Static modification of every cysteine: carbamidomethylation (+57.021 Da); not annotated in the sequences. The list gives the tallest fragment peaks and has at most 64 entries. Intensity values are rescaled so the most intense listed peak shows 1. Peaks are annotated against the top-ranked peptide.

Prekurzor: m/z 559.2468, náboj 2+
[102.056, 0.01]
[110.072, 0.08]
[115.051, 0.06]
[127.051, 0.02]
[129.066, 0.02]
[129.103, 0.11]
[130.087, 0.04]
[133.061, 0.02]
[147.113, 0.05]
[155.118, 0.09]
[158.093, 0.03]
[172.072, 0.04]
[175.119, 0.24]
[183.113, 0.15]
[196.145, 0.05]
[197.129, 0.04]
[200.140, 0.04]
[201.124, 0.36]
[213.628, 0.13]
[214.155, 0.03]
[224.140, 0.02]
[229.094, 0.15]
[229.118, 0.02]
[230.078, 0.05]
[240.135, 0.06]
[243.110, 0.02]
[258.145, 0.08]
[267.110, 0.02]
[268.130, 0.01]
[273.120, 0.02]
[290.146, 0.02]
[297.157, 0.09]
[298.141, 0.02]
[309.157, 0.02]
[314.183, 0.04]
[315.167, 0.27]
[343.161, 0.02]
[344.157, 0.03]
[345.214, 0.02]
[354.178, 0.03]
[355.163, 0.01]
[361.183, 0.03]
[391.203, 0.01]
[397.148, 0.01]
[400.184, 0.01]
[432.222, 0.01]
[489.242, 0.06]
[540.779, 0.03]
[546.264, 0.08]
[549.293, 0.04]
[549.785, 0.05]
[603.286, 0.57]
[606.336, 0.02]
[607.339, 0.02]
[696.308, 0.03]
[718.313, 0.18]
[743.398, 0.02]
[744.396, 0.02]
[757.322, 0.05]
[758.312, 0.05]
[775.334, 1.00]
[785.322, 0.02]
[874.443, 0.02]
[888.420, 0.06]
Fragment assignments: y1 +R 175.12, y2 +D 290.15, y3 +A 361.18, y4 +A 432.22, y5 +G 489.24, y6 +G 546.26, y7 +G 603.29, y8 +D 718.31, y9 +G 775.33, y10 +I 888.42, b2 +GG 115.05, b3 +N[Deamidated] 230.08, b4 +I 343.16, b5 +G 400.18, y1-NH3 158.09, y2-NH3 273.12, y3-NH3 344.16, y9-NH3 758.31, a4 315.17, internal-GA 129.07, internal-GGG 172.07, internal-N[Deamidated]I-CO 201.12, internal-N[Deamidated]I 229.12, internal-GGGA 243.11
What it could be:
1) GGN[Deamidated]IGDGGGAADR - very high
Modifications: deamidation on N3 | Cleavages seen: 11 of 12 | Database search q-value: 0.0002 | Source protein: Transitional endoplasmic reticulum ATPase (VCP, P55072) | Protein positions: 587-599 | Organism: Homo sapiens | Observed mass: 1116.479 Da | Order not fixed by the main ion series: none

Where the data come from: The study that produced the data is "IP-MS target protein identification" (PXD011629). The digestion used trypsin. Which fragmentation method? HCD.